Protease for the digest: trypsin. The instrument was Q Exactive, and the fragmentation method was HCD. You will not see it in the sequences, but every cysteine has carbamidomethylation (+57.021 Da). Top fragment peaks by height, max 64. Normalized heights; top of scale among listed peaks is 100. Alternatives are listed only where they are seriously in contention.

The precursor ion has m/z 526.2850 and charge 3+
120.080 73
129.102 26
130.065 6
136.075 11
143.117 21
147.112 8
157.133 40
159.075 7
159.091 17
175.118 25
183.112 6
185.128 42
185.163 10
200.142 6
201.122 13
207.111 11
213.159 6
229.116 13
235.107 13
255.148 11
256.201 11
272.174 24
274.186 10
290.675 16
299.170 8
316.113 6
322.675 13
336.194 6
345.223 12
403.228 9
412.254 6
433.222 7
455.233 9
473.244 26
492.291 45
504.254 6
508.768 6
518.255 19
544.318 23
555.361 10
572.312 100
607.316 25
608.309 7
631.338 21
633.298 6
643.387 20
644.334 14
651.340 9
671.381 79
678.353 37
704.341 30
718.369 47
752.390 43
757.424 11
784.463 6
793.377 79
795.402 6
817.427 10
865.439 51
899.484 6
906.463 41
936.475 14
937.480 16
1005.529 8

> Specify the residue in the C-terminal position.
It is arginine (R).

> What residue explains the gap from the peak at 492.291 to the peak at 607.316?
Here the gap is 115.025, a match for aspartate (D) with its residue mass of 115.027.

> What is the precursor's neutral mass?
Taking the proton mass 1.00728 off the m/z and then multiplying by 3 gives 1575.833 Da.

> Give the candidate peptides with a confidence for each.
RGASTVVLDADFGLR
Confidence: 0.99

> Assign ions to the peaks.
y1+ at 175.118 | y3+ at 345.223 | y4+ at 492.291 | y5+ at 607.316 | y6+ at 678.353 | y7+ at 793.377 | y8+ at 906.463 | y9+ at 1005.529 | b5+ at 473.244 | b6+ at 572.312 | b7+ at 671.381 | b7++ at 336.194 | b8+ at 784.463 | b9+ at 899.484 | b5-H2O+ at 455.233 | a6+ at 544.318 | a7+ at 643.387 | internal AS at 159.075 | internal TV-H2O at 183.112 | internal VL-CO at 185.163 | internal TV at 201.122 | internal VL at 213.159 | internal LD at 229.116 | imm(F) at 120.080

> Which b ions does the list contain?
b5, b6, b7, b8 and b9.

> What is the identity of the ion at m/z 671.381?
Peak at m/z 671.381, assigned b7+: the first 7 residues (RGASTVV), charge 1+.

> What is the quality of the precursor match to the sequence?
The error is -2.4 ppm relative to the theoretical m/z of 526.2862.

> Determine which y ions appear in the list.
y1, y3, y4, y5, y6, y7, y8 and y9.